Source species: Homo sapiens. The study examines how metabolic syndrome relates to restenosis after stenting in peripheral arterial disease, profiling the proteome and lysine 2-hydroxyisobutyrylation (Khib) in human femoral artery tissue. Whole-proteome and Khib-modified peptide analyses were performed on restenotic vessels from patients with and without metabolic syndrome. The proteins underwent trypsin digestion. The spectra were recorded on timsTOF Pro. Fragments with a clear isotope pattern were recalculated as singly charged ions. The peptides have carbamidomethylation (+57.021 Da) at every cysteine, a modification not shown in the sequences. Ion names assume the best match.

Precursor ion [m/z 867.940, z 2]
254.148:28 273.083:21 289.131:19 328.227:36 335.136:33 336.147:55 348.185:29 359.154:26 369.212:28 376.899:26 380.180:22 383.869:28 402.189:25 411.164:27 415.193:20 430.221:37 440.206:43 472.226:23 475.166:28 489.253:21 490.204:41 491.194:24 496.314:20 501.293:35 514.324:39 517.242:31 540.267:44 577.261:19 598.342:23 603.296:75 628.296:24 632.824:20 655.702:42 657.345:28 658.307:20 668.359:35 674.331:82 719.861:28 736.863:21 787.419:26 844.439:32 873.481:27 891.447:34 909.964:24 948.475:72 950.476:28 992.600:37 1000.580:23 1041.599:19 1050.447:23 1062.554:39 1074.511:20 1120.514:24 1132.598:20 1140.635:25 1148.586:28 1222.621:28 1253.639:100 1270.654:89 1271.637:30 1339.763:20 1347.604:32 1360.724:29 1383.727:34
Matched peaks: y(7)+ = 891.447, y(8)+ = 948.475, y(10)+ = 1132.598, b(3)+ = 490.204, b(4)+ = 603.296, b(5)+ = 674.331, b(6)+ = 787.419, b(7)+ = 844.439
Peptide call: (+26)-WYNLAIGSTCPWLK (about even)